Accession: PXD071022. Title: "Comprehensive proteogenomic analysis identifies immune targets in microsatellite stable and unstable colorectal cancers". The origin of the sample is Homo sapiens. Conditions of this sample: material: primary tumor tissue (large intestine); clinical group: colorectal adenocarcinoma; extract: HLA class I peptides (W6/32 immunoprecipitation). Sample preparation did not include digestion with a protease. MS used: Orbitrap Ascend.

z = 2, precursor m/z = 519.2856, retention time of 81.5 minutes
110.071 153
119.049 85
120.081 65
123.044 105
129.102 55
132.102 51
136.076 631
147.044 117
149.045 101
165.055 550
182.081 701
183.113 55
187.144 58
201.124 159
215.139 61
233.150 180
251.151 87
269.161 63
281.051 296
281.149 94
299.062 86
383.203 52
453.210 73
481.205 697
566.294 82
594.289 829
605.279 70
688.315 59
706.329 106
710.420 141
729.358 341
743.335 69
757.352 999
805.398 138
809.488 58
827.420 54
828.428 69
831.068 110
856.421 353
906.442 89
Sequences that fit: {"EELALVHNL": "40%", "LTVTGIDRY": "5%", "anything else": "55%"}
Measured neutral mass: 1036.557 Da
Annotation (best match): y1 132.102, y3 383.203, H immonium 110.071